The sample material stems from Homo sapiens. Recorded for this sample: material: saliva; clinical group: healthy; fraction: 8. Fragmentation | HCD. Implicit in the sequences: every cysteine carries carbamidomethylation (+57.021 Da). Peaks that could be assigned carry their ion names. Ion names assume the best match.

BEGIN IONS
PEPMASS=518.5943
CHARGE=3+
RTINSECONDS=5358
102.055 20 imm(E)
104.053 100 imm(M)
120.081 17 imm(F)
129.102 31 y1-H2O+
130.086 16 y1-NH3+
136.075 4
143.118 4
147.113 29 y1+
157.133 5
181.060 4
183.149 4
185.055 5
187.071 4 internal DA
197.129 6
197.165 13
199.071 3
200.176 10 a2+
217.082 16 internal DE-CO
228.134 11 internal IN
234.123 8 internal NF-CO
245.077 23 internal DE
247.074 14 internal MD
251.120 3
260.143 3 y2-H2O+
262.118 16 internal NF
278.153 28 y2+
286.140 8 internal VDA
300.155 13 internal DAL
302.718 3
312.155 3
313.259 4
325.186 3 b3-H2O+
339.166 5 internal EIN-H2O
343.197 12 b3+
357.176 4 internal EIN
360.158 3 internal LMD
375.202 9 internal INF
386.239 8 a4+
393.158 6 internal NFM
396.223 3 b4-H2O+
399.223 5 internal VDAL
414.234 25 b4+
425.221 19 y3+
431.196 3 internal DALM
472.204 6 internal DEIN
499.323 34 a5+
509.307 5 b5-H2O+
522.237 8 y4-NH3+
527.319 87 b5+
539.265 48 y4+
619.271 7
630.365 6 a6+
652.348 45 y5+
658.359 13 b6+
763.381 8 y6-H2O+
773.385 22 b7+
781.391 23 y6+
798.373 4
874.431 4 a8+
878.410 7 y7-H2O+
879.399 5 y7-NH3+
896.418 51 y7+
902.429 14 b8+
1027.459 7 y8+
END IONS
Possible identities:
- KVDALMDEINFMK (prob. 99%)
Modifications: none; Mass error: -1.2 ppm; Matched intensity: 92%; Bond coverage: 10 of 12; Protein match: Keratin, type II cytoskeletal 5 (KRT5, P13647); Species: Homo sapiens